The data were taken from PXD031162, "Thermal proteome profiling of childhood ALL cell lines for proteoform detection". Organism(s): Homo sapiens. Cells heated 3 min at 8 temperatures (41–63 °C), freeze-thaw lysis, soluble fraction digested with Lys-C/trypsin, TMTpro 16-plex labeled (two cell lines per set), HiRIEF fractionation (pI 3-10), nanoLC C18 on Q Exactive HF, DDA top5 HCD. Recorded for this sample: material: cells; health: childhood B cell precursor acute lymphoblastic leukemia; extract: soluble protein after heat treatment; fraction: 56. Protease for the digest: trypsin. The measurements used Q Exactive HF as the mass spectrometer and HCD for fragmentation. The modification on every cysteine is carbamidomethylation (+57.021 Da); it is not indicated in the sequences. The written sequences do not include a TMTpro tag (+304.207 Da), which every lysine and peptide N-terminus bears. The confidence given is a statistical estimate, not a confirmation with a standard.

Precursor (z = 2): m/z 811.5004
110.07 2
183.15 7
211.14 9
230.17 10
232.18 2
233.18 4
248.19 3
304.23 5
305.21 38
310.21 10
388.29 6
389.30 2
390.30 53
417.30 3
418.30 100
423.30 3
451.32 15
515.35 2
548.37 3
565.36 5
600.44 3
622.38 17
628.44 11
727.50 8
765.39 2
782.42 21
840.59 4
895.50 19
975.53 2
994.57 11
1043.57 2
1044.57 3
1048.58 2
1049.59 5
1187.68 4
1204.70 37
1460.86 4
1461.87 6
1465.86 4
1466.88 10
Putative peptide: IPIVLCGNK
Confidence in the match: 0.99
Chemical formula: C61[13C]14H130N14[15N]4O18S
Calculated mass: 1620.9882 Da
Precursor error: -1.2 ppm
Share of listed intensity explained: 83%
Bond coverage: 8 of 8
Cleavage: one end was not made by the enzyme
Peaks accounted for: y1 at 451.32, y2 at 565.36, y3 at 622.38, y4 at 782.42, y5 at 895.50, y6 at 994.57, y8 at 1204.70, b1 at 418.30, b2 at 515.35, b3 at 628.44, b4 at 727.50, b5 at 840.59, y4-17 at 765.39, y8-17 at 1187.68, a1 at 390.30, a3 at 600.44, internal-PI-28 at 183.15, internal-PI at 211.14, internal-PIV at 310.21, internal-PIVL at 423.30, intact tag at 305.21